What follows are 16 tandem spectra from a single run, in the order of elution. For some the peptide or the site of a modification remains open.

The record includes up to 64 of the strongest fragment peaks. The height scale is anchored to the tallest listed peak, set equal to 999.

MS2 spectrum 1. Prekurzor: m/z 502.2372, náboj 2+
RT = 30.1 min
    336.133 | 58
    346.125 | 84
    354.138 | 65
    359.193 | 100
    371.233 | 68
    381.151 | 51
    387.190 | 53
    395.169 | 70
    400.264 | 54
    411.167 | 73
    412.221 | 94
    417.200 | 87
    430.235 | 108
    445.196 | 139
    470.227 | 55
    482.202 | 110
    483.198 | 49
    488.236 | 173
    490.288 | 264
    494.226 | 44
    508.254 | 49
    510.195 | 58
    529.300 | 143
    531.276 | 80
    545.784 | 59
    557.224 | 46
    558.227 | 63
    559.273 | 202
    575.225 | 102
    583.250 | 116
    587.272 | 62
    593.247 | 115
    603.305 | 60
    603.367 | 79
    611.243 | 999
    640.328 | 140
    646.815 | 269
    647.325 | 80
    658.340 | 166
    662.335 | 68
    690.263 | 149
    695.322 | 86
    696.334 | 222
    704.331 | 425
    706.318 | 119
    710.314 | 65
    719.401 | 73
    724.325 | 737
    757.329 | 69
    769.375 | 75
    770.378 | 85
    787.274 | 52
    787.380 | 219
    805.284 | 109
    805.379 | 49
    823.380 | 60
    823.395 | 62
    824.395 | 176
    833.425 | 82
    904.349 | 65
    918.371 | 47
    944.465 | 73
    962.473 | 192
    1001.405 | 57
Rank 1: TEDVEPQSV [50%]
Explained peaks:
b3+: 346.125
y4-H2O+: 412.221
a4+: 417.200
y4+: 430.235
b4+: 445.196
y5+: 559.273
y6-H2O+: 640.328
y6+: 658.340

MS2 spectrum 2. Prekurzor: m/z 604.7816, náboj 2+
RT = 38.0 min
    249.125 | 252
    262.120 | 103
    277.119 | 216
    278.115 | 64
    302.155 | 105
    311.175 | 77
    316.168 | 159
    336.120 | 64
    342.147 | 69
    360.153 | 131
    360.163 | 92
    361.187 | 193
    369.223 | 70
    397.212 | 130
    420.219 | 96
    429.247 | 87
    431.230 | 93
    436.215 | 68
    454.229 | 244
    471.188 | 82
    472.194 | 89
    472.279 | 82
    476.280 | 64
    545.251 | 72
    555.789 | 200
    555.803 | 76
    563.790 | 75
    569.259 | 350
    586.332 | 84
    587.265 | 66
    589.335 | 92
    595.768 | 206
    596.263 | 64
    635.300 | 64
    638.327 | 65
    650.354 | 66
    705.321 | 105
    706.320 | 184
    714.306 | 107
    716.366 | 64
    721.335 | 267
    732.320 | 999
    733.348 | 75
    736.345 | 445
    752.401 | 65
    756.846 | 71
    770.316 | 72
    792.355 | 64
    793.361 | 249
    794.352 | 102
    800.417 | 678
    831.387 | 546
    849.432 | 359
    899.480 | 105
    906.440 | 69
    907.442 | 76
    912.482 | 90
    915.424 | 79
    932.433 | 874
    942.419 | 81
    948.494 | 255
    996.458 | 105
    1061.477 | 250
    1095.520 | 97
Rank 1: FETVYDGYSK [99%]
Molecular formula: C56H77N11O19
Mass error: +7.4 ppm
Share of listed intensity explained: 42%
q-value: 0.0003
Protein match: Ly-6/neurotoxin-like protein 1 (LYNX1, P0DP58)
Peptide ends: one end was not made by the enzyme
Explained peaks:
a2+: 249.125
b2+: 277.119
int. YDG: 336.120
b3-H2O+: 360.153
y3+: 397.212
y4-H2O+: 436.215
y4+: 454.229
y5+: 569.259
precursor-H2O++: 595.768
precursor-NH3++: 596.263
y6-H2O+: 714.306
y6+: 732.320
y7+: 831.387
y8+: 932.433
y9+: 1061.477

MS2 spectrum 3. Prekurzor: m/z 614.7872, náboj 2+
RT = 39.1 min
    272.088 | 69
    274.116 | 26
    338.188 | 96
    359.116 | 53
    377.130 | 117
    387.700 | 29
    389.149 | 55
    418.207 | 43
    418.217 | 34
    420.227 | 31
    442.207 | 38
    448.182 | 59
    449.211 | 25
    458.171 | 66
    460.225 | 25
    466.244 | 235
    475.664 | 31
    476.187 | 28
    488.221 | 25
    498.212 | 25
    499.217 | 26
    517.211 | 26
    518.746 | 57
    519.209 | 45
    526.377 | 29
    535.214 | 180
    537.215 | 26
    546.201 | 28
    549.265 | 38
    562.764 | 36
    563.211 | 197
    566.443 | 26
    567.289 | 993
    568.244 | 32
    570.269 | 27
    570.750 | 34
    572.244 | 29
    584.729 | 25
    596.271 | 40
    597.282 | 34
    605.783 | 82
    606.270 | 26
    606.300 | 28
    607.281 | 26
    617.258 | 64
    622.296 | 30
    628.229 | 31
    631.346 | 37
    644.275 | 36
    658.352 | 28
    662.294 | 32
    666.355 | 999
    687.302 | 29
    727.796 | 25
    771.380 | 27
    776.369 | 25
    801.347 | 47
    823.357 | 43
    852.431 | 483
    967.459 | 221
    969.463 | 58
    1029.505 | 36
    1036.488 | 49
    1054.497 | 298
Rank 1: SSSDWVTQYR [99%]
Molecular formula: C53H77N15O19
Mass error: +6.4 ppm
Share of listed intensity explained: 73%
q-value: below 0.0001
Protein match: Contactin-associated protein-like 2 (CNTNAP2, Q9UHC6)
Peptide ends: one end was not made by the enzyme
Explained peaks:
y2+: 338.188
b4-H2O+: 359.116
b4+: 377.130
y6-NH3++: 418.207
y3-NH3+: 449.211
y3+: 466.244
y8-H2O++: 518.746
a5+: 535.214
y9-NH3++: 562.764
b5+: 563.211
y4+: 567.289
precursor-H2O++: 605.783
precursor-NH3++: 606.270
b6-H2O+: 644.275
y5+: 666.355
y6+: 852.431
y7+: 967.459
y8-H2O+: 1036.488
y8+: 1054.497

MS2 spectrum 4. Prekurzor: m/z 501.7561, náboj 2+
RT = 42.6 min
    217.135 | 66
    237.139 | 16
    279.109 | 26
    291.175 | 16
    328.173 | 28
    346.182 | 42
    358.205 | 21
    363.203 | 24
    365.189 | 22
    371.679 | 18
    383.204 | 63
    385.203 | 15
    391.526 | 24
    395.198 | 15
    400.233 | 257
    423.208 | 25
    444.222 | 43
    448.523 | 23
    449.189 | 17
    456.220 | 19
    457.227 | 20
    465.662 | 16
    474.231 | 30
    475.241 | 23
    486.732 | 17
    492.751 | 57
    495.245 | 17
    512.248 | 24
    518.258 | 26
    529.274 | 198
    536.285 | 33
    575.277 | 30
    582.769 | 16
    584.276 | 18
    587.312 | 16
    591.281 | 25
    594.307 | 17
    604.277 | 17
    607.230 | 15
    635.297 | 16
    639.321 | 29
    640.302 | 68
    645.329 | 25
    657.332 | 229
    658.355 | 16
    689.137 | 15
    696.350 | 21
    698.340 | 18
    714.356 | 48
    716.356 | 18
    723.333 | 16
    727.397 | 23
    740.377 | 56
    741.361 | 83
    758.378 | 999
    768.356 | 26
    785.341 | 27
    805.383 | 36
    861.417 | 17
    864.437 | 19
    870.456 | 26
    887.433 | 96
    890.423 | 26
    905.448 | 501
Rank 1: PFTQEPQR [99%]
Molecular formula: C44H67N13O14
Mass error: +4.6 ppm
Share of listed intensity explained: 73%
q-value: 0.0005
Protein match: Cytoplasmic FMR1-interacting protein 2 (CYFIP2, Q96F07)
Peptide ends: one end was not made by the enzyme
Explained peaks:
a2+: 217.135
y3-NH3+: 383.204
y3+: 400.233
y7-H2O++: 444.222
b4-H2O+: 456.220
b4+: 474.231
precursor-H2O++: 492.751
y4-NH3+: 512.248
y4+: 529.274
y5-H2O+: 639.321
y5-NH3+: 640.302
y5+: 657.332
y6-H2O+: 740.377
y6-NH3+: 741.361
y6+: 758.378
y7-H2O+: 887.433
y7+: 905.448

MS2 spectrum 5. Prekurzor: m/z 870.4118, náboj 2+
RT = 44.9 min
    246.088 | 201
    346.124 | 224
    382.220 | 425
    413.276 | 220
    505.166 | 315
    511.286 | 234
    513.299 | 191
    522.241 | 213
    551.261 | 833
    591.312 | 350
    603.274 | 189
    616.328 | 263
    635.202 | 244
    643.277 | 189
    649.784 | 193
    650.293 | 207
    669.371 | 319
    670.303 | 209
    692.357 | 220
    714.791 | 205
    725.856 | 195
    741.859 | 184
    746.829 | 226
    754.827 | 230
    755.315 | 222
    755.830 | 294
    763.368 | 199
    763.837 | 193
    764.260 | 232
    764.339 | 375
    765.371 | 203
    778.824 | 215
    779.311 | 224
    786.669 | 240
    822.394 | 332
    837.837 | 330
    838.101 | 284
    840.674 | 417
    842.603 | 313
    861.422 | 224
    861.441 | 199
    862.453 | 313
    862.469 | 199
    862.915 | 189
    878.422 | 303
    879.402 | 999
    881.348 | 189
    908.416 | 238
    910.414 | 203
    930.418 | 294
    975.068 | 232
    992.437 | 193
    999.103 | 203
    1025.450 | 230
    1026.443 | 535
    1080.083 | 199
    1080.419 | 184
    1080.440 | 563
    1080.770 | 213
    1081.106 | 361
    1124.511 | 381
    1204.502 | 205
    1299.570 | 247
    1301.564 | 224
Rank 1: LVVEC[Propionamide]VM[Oxidation]NN[Deamidated]VTC[Propionamide]TR [80%] or LVVEC[Propionamide]VM[Oxidation]N[Deamidated]NVTC[Propionamide]TR [15%]
The site of the modification is ambiguous.
Protein match: Fatty acid-binding protein 5 (FABP5, Q01469)
Explained peaks, assuming the first:
y4+: 551.261
y10++: 650.293
y11++: 714.791
y12-H2O++: 755.315
y12-NH3++: 755.830
y12++: 764.339
y6+: 765.371
b7+: 861.422
y7+: 879.402
y8+: 1026.443
y10+: 1299.570

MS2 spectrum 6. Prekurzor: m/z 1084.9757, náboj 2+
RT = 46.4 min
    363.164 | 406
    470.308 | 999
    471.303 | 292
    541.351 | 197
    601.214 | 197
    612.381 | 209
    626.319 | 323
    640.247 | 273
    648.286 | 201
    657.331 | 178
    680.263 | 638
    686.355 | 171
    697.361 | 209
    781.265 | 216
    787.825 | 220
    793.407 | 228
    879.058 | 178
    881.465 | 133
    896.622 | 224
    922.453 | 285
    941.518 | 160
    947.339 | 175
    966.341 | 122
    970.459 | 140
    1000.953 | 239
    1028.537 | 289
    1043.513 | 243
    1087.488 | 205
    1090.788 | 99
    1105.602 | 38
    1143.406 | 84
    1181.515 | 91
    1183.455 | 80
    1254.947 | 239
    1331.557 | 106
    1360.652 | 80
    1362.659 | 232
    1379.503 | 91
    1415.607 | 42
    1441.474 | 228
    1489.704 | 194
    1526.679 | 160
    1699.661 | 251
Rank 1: EQSGDYEC[Propionamide]SASN[Deamidated]DVAAPVVR [85%]
Molecular formula: C88H137N25O37S
Mass error: +1.9 ppm
Share of listed intensity explained: 35%
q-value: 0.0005
Protein match: Neurotrimin (NTM, Q9P121)
Explained peaks:
y4+: 470.308
y5+: 541.351
y6+: 612.381
b6+: 680.263
y9+: 941.518
y10+: 1028.537
y13+: 1360.652
b13-NH3+: 1441.474
y14+: 1489.704
b16+: 1699.661

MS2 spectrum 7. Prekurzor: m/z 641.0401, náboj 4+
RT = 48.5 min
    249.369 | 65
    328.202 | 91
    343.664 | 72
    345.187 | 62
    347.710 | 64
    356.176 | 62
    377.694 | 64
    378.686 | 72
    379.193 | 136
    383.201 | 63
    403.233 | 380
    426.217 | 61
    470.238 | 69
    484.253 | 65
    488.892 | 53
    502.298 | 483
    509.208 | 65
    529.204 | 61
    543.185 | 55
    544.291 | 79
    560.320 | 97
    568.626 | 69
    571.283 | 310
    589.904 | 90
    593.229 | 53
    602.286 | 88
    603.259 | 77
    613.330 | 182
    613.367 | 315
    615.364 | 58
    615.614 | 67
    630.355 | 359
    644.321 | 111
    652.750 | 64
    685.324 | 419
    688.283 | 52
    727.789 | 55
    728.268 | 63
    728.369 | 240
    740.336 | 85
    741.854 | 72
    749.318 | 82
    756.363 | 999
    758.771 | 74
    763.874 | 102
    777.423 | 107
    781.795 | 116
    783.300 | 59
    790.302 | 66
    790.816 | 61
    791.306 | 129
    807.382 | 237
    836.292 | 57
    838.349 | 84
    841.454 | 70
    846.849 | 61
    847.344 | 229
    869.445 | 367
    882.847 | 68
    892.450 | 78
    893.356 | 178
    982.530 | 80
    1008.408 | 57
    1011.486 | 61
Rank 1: TSRPENAIIYNNNEDFQVGQAK, carrying an iron(III) ion in place of three protons (+52.911 Da) at an undetermined site [90%]
Protein match: Transketolase (TKT, P29401)
Explained peaks:
b3+: 345.187
b7++: 378.686
int. RPE: 383.201
y4+: 403.233
b8-H2O++: 426.217
int. SRPE: 470.238
y5+: 502.298
b5+: 571.283
y6-NH3+: 613.330
y6+: 630.355
b6+: 685.324
a7+: 728.369
b7+: 756.363
y7+: 777.423
y13-NH3++: 781.795
y13++: 790.302
a8+: 841.454
y14++: 846.849
b8+: 869.445
y8+: 892.450
b9+: 982.530

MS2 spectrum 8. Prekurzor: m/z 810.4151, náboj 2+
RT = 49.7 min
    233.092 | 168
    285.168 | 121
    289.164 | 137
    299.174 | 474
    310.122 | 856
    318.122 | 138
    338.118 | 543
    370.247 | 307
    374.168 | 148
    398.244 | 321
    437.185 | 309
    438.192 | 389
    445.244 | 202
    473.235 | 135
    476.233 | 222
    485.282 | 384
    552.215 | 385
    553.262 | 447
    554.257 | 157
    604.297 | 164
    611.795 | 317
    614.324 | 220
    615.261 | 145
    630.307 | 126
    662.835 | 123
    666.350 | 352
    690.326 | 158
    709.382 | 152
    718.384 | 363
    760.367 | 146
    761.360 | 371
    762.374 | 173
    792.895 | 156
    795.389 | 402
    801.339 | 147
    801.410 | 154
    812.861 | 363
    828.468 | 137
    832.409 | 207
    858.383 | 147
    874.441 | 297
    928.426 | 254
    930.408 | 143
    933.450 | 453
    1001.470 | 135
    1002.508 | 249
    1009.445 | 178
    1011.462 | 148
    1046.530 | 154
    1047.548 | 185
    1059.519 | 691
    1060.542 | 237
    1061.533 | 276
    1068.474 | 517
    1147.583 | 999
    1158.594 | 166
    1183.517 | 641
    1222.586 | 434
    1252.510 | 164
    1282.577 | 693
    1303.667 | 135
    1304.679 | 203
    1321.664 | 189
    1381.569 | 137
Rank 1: no confident match

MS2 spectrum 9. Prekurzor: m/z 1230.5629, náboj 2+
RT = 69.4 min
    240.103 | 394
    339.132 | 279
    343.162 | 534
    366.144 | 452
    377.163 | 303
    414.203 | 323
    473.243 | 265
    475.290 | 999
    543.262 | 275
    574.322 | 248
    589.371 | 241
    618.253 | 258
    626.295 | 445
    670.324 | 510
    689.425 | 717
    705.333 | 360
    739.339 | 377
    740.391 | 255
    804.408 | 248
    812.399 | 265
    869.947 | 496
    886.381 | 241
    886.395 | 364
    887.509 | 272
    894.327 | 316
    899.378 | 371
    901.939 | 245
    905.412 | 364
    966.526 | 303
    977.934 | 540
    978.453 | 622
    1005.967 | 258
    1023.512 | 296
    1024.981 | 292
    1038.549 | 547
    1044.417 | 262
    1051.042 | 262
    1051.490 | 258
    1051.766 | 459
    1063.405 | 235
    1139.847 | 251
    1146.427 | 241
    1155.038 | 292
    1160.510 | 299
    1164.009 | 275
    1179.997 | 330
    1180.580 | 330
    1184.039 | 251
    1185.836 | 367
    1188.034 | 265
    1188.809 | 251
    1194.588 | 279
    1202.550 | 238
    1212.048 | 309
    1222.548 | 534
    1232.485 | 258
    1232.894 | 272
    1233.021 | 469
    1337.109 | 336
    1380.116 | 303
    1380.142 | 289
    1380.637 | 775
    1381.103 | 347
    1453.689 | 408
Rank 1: DNLAQQSFNM[Oxidation]EQAN[Deamidated]YTIQSLK [20%] or DNLAQQSFN[Deamidated]M[Oxidation]EQANYTIQSLK [20%] or DNLAQQSFNM[Oxidation]EQANYTIQSLK at M+1 [5%]
Explained peaks, assuming the first:
b3+: 343.162
b4+: 414.203
y4+: 475.290
b6+: 670.324
y6+: 689.425
b7-H2O+: 739.339
b8-H2O+: 886.395
y9+: 1038.549

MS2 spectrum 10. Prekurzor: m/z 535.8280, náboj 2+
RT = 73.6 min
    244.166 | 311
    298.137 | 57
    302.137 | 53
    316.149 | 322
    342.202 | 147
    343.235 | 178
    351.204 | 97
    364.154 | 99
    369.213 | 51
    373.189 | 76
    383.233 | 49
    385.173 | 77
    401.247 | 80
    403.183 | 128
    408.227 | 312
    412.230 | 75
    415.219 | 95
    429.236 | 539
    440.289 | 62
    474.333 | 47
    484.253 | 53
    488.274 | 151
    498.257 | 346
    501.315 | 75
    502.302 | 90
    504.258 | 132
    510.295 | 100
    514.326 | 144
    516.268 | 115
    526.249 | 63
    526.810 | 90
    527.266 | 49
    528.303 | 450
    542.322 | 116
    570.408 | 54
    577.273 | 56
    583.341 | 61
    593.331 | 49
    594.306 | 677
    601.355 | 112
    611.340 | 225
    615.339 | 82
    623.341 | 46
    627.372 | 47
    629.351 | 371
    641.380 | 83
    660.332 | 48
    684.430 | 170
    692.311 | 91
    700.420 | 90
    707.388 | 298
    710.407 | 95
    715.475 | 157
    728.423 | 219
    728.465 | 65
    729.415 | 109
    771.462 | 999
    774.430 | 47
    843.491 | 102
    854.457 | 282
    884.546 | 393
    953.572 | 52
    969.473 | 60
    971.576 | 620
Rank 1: VSISDLLVPK [99%]
Molecular formula: C49H87N11O15
Mass error: +2.9 ppm
Share of listed intensity explained: 41%
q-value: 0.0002
Protein match: Rab GDP dissociation inhibitor beta (GDI2, P50395)
Peptide ends: one end was not made by the enzyme
Explained peaks:
y2+: 244.166
int. ISD: 316.149
int. DLL: 342.202
y3+: 343.235
b4-H2O+: 369.213
int. SISD: 403.183
int. ISDL: 429.236
b6+: 615.339
y6+: 684.430
b7-H2O+: 710.407
b7+: 728.423
y7+: 771.462
y8+: 884.546
y9-H2O+: 953.572
y9+: 971.576

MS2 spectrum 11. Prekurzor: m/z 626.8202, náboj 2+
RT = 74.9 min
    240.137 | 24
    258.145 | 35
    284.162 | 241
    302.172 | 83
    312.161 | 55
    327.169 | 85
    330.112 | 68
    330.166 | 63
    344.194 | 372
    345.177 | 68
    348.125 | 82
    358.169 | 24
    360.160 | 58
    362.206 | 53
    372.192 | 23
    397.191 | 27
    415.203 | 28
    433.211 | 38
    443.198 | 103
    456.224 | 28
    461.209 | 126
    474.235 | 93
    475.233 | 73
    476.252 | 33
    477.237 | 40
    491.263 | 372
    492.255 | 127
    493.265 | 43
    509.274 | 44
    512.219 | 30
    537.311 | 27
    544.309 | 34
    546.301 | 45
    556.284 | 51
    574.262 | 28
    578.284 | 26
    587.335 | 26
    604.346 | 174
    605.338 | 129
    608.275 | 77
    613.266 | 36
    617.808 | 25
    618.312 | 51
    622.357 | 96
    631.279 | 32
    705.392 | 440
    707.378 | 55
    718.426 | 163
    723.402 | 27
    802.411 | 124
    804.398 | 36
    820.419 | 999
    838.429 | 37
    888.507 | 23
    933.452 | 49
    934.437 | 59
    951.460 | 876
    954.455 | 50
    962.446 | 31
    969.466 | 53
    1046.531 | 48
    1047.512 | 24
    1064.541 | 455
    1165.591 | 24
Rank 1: STLMDTLFNT[Dehydrated]K [70%] or STLMDT[Dehydrated]LFNTK [10%]
The site of the modification is ambiguous.
Explained peaks, assuming the first:
b3-H2O+: 284.162
b3+: 302.172
y3-NH3+: 327.169
int. MDT-H2O: 330.112
int. DTL: 330.166
y3+: 344.194
int. MDT: 348.125
int. LMD: 360.160
int. TLF: 362.206
b4-H2O+: 415.203
b4+: 433.211
int. TLMD: 461.209
y4-NH3+: 474.235
int. TLFN: 476.252
int. DTLF: 477.237
y4+: 491.263
y5+: 604.346
precursor-H2O++: 617.808
b6-H2O+: 631.279
y6+: 705.392
y7-H2O+: 802.411
y7+: 820.419
y8-H2O+: 933.452
y8-NH3+: 934.437
y8+: 951.460
y9-H2O+: 1046.531
y9-NH3+: 1047.512
y9+: 1064.541
y10+: 1165.591

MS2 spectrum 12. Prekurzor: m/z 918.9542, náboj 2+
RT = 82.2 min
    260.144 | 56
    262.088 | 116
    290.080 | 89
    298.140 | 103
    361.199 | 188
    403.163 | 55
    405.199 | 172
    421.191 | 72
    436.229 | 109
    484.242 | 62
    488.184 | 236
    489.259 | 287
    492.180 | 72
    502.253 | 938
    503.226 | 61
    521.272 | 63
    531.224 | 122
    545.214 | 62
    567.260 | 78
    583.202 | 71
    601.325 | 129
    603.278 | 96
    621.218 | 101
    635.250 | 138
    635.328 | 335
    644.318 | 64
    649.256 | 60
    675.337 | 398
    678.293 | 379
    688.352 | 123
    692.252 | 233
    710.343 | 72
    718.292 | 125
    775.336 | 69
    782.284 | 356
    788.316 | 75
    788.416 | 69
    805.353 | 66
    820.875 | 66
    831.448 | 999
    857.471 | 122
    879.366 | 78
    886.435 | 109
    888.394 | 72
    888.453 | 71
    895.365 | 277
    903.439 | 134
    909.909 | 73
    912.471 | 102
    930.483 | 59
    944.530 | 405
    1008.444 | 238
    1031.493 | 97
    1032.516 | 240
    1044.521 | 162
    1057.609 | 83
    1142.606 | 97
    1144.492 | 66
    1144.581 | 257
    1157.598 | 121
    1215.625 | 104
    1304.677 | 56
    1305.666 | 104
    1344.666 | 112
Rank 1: DC[Propionamide]LQFIDQLSVPEEK at M+2 [99%]
Molecular formula: C80H127N19O28S
Share of listed intensity explained: 27%
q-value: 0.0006
Protein match: TBC1 domain family member 23 (TBC1D23, Q9NUY8)
Explained peaks:
a2+: 262.088
b2+: 290.080
b3+: 403.163
y3+: 405.199
y4-H2O+: 484.242
y4+: 502.253
a4+: 503.226
b4+: 531.224
y5+: 601.325
b5+: 678.293
y6+: 688.352
b7-H2O+: 888.394
y8-NH3+: 912.471
y9+: 1044.521
y10+: 1157.598
y11+: 1304.677

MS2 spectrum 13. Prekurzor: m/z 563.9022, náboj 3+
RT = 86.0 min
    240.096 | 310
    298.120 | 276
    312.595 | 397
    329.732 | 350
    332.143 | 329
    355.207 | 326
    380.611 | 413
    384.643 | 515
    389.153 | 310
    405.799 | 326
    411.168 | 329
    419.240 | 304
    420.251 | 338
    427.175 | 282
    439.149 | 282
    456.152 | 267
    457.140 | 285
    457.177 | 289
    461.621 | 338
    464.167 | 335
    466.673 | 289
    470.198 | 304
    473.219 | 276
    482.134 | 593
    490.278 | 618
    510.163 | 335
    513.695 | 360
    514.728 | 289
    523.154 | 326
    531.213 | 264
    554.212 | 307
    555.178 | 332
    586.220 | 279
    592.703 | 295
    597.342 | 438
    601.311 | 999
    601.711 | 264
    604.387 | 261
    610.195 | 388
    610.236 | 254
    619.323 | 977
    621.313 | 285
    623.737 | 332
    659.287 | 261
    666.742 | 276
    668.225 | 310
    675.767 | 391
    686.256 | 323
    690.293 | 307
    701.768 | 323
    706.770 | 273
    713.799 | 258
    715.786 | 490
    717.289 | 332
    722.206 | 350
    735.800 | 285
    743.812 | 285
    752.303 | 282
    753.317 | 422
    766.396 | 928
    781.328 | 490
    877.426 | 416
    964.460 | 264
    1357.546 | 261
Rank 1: WQIGEQEFEALMR, carrying an iron(III) ion in place of three protons (+52.911 Da) at an undetermined site [40%]
Explained peaks:
b2-NH3+: 298.120
y3+: 419.240
y4+: 490.278
y5-H2O+: 601.311
y5+: 619.323
y12++: 752.303
y6+: 766.396
y7-H2O+: 877.426
y11-H2O+: 1357.546

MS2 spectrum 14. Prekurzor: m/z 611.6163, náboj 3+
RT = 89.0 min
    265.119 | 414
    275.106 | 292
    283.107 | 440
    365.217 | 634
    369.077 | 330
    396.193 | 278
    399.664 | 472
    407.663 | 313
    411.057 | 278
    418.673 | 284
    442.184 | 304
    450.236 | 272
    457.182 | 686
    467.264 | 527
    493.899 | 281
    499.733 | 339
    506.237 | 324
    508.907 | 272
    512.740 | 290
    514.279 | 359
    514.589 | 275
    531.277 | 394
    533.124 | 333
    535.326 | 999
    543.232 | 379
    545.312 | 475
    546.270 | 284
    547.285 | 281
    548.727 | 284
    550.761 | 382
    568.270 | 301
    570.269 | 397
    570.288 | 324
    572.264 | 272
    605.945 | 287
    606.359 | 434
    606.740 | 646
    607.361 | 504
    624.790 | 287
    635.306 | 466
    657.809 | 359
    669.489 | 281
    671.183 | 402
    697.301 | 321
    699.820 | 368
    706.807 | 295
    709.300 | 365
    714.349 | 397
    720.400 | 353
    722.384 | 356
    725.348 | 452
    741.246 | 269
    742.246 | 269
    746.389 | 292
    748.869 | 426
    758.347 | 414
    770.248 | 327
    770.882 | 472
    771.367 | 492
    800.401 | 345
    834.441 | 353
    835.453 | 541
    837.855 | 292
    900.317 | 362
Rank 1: EYGGLDVLVNNAGIAFK plus an iron(III) ion in place of three protons (+52.911 Da), site not determined [40%]
Explained peaks:
a2+: 265.119
b2-H2O+: 275.106
y3+: 365.217
y9++: 467.264
y5+: 535.326
precursor-NH3+++: 605.945
y6+: 606.359
y7+: 720.400
y15++: 770.882
y8+: 834.441
b8+: 900.317

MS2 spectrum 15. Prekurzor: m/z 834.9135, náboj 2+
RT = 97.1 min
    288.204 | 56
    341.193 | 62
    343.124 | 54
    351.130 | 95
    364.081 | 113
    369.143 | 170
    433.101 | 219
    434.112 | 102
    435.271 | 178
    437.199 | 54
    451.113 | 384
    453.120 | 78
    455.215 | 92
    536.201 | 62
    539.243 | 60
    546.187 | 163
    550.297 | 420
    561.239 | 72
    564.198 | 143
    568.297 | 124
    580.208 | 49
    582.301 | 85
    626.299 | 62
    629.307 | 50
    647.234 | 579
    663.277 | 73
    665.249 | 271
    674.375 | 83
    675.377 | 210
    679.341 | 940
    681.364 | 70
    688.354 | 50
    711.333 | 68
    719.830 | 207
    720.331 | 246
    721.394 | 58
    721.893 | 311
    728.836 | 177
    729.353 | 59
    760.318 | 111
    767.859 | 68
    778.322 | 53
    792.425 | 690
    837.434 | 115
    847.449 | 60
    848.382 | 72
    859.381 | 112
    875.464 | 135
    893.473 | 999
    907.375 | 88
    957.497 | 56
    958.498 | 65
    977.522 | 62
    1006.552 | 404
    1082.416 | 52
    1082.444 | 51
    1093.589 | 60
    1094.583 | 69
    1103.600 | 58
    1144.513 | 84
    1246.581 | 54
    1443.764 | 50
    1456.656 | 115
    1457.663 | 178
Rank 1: VIPDC[Trioxidation]SLTLEDFLR [80%]
Explained peaks:
y2+: 288.204
int. PDC[Trioxidation]: 364.081
y3+: 435.271
int. PDC[Trioxidation]S: 451.113
y4+: 550.297
int. PDC[Trioxidation]SL: 564.198
int. PDC[Trioxidation]SLT: 665.249
y5+: 679.341
y12-H2O++: 719.830
y12-H2O++ M+1: 720.331
y12++: 728.836
y6+: 792.425
b8-H2O+: 859.381
y7-H2O+: 875.464
y7+: 893.473
y8+: 1006.552
y9+: 1093.589
y9+ M+1: 1094.583
y12+: 1456.656
y12+ M+1: 1457.663

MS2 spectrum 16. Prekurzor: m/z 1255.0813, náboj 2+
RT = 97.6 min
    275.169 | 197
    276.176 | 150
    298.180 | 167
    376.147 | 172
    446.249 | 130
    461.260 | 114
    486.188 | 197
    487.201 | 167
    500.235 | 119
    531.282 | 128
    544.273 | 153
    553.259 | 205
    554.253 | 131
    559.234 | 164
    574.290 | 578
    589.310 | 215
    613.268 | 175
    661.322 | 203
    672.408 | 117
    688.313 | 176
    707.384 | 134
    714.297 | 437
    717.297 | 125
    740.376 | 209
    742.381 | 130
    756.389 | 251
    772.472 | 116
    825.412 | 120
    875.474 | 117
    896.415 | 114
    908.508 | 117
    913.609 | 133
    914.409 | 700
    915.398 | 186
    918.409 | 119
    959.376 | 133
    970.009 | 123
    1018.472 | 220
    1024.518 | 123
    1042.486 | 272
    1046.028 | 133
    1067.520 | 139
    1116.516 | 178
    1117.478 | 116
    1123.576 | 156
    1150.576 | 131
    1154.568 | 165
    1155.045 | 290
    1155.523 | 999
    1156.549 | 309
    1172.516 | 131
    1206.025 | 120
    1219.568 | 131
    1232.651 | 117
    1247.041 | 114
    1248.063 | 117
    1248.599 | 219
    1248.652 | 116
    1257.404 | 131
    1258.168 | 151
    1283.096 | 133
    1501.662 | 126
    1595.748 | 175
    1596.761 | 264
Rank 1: SLPSN[Deamidated]GELDPDVLESMASLGC[Propionamide]FR [50%]
Explained peaks:
b3+: 298.180
b5+: 500.235
y4+: 553.259
b9-H2O+: 896.415
b9+: 914.409
y9+: 1042.486
y21++: 1155.045
y14+: 1595.748
y14+ M+1: 1596.761

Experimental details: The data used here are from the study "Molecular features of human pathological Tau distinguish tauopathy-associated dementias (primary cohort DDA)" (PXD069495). organism=Homo sapiens. Sample conditions: material: cerebral cortex; clinical group: chronic traumatic encephalopathy; extract: sarkosyl-insoluble fraction. The protease used was trypsin. The mass spectrometer was timsTOF Pro.